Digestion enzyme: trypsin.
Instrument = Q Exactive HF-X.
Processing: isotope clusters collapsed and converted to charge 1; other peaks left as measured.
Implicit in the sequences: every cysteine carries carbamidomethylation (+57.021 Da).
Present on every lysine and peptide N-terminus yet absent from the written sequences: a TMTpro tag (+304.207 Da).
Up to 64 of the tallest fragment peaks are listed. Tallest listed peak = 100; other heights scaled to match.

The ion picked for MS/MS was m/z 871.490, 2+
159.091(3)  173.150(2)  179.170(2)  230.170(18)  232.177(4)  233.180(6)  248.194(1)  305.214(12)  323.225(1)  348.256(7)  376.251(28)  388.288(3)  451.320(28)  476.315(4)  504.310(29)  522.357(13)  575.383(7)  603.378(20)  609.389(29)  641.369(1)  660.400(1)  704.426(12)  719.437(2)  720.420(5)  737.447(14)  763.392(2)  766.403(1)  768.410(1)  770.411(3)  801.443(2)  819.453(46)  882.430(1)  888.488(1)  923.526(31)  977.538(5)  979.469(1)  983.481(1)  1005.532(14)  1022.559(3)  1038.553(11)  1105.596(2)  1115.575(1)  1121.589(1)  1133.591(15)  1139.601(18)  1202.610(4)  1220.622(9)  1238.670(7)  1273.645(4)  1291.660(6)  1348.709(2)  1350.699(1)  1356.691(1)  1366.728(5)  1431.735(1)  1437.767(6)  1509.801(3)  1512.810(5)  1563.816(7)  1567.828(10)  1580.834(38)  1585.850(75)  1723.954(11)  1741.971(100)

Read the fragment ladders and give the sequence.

The neutral mass of the precursor (m/z 871.490, 2+) is 1740.965 Da.

y series read C-terminus first; origin at water plus a proton (19.018):
y1 451.320: +432.302 = K(+304.21)
y2 522.357: +71.037 = A
y3 609.389: +87.032 = S
y4 737.447: +128.058 = Q
y5 923.526: +186.079 = W
y6 1038.553: +115.027 = D
y7 1139.601: +101.048 = T
y8 1238.670: +99.069 = V
y9 1366.728: +128.058 = Q
Intact peptide (MH+) less the final y ion: 375.24 = A with the terminal +304.21

b ladder from the N-terminus, baseline proton = 1.007:
b1 376.251: +375.244 = A with the terminal +304.21
b2 504.310: +128.059 = Q
b3 603.378: +99.068 = V
b4 704.426: +101.048 = T
b5 819.453: +115.027 = D
b6 1005.532: +186.079 = W
b7 1133.591: +128.059 = Q
b8 1220.622: +87.031 = S
b9 1291.660: +71.038 = A
Going from the last b ion to the whole peptide (MH+ minus water): 432.30 = K(+304.21)

So the match is AQVTDWQSAK, and its mass works out to 1740.966 Da.

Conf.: 0.99
Fragment ions: 159.091 imm. W; 305.214 intact tag; 348.256 a(1); 376.251 b(1); 451.320 y(1); 476.315 a(2); 504.310 b(2); 522.357 y(2); 575.383 a(3); 603.378 b(3); 609.389 y(3); 704.426 b(4); 719.437 y(4)-H2O; 720.420 y(4)-NH3; 737.447 y(4); 801.443 b(5)-H2O; 819.453 b(5); 923.526 y(5); 977.538 a(6); 1005.532 b(6); 1038.553 y(6); 1105.596 a(7); 1115.575 b(7)-H2O; 1121.589 y(7)-H2O; 1133.591 b(7); 1139.601 y(7); 1202.610 b(8)-H2O; 1220.622 b(8); 1238.670 y(8); 1273.645 b(9)-H2O; 1291.660 b(9); 1348.709 y(9)-H2O; 1366.728 y(9); 1741.971 precursor